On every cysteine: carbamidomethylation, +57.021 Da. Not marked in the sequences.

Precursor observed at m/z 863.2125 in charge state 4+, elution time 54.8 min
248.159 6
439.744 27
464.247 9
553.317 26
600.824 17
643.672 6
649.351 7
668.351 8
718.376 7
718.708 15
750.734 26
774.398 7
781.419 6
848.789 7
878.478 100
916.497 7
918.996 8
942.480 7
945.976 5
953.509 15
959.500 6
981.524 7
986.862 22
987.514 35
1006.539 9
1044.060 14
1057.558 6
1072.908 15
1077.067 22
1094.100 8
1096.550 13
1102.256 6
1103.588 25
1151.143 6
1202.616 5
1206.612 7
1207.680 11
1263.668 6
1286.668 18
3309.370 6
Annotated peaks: {"y7++": 439.744, "y4+": 553.317, "y10++": 600.824, "y11++": 649.351, "y5+": 668.351, "b21+++": 718.376, "b21+++ isotope": 718.708, "b22+++": 750.734, "y6+": 781.419, "y7+": 878.478, "y17++": 918.996, "y27+++": 986.862, "y18++": 987.514, "y8+": 1006.539, "y19++": 1044.060, "b21++": 1077.067, "y9+": 1103.588, "b25++": 1286.668}
Match: FSSGITGCVKNLVLHSARPGAPPPQPLDLQHR
Certainty: 90%
Next best: n/a
Modifications: only the fixed ones | Chemical formula: C152H245N47O43S | Monoisotopic mass: 3448.8150 Da | Error: +1.7 ppm | Cleavages seen: 12 of 31 | Protein match: Basement membrane-specific heparan sulfate proteoglycan core protein (HSPG2, P98160) | Neutral mass: 3448.821 Da | Order not shown by the fragments: F1-I5, T6-V13, S16-A21, L29-R32

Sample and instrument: Biological source: Homo sapiens. Conditions of this sample: material: urine; method: MStern blot, Q Exactive, 75 min gradient, DDA. Cleavage enzyme: trypsin. For these spectra the fragmentation method was HCD.